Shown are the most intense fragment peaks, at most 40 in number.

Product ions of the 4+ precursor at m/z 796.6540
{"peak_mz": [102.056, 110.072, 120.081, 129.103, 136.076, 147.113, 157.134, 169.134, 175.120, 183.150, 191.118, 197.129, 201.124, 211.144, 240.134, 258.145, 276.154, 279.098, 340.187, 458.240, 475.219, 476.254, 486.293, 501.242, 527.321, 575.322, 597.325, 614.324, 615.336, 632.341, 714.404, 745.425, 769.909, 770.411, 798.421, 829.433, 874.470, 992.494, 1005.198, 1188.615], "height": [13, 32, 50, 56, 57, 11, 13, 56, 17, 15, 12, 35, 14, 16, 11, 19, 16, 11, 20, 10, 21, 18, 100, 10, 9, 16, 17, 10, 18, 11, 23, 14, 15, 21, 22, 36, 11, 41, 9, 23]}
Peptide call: AFKEVGIEFM[Oxidation]DLYSHLVPVYDVEPLEK
Confidence in the match: 99%
Other contenders: n/a
Modifications: oxidation on M10
Chemical formula: C149H223N31O44S
Calculated mass: 3182.5886 Da
Precursor error: -0.5 ppm
Bonds covered: 13 of 26
Source protein: Pre-mRNA-processing-splicing factor 8 (PRPF8, Q6P2Q9)
Protein positions: 890-916
Annotation: 102.056 is immonium E, 110.072 is immonium H, 120.081 is immonium F, 129.103 is y1-H2O, 136.076 is immonium Y, 147.113 is y1, 169.134 is internal VP-CO, 183.150 is internal PL-CO, 191.118 is a2, 197.129 is internal VP, 211.144 is internal PL, 258.145 is y2-H2O, 276.154 is y2, 279.098 is internal YD, 340.187 is internal EPL, 458.240 is b4-H2O, 475.219 is internal PVYD, 476.254 is b4, 486.293 is y4, 501.242 is internal LYSH, 575.322 is b5, 597.325 is y5-H2O, 614.324 is b6-H2O, 615.336 is y5, 632.341 is b6, 714.404 is y6, 745.425 is b7, 829.433 is y7, 874.470 is b8, 992.494 is y8, 1188.615 is y10

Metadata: Derived from Homo sapiens. Recorded for this sample: material: peripheral blood mononuclear cells; treatment: untreated control; extract: nuclear proteins; method: Q Exactive LC-MS/MS. Proteins were cut into peptides with trypsin. These are HCD spectra.